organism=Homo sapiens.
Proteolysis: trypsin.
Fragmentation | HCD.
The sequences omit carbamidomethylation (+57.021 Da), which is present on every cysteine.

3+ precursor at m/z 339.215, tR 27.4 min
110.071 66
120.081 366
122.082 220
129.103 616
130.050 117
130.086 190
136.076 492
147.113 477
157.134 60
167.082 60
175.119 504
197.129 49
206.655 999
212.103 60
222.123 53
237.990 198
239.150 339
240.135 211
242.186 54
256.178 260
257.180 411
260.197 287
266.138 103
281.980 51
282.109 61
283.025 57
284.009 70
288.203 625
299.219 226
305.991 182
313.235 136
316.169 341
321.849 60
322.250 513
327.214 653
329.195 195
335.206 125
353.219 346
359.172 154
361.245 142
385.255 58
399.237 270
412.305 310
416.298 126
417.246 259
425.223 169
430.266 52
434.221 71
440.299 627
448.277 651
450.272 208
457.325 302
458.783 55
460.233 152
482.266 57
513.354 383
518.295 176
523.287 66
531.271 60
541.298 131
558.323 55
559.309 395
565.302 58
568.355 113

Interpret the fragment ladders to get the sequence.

From precursor m/z 339.215 and charge 3+, the neutral mass comes to 1014.623 Da.

y series read C-terminus first; origin at water plus a proton (19.018):
y1 147.113: +128.095 = K
y2 260.197: +113.084 = L/I
y3 361.245: +101.048 = T
y4 448.277: +87.032 = S
MH+ - last y ion: 567.35 = a gap, left open

b series (read from the N-terminus; start 1.007, a proton):
b2 256.178: +255.171 = possibly R + V
b3 327.214: +71.036 = A
b4 440.299: +113.085 = L/I
b5 568.355: +128.056 = Q

Result: <255.171>ALQSTLK, incomplete where a mass is shown. Read L as L or I.

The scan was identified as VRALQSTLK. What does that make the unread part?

The gap of 255.171 is VR, calculated 255.170.
Total: 1014.619 Da calculated, 1014.623 Da from the precursor.

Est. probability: 0.99
Peak assignments: 327.214 is b3+, 448.277 is y4+, 440.299 is b4+, 129.103 is y1-H2O+, 147.113 is y1+, 559.309 is y5-NH3+, 239.150 is b2-NH3+, 412.305 is a4+, 260.197 is y2+, 256.178 is b2+, 299.219 is a3+, 450.272 is y8-NH3++, 130.086 is y1-NH3+, 361.245 is y3+, 568.355 is b5+, 458.783 is y8++, 558.323 is y5-H2O+, 242.186 is y2-H2O+, 430.266 is y4-H2O+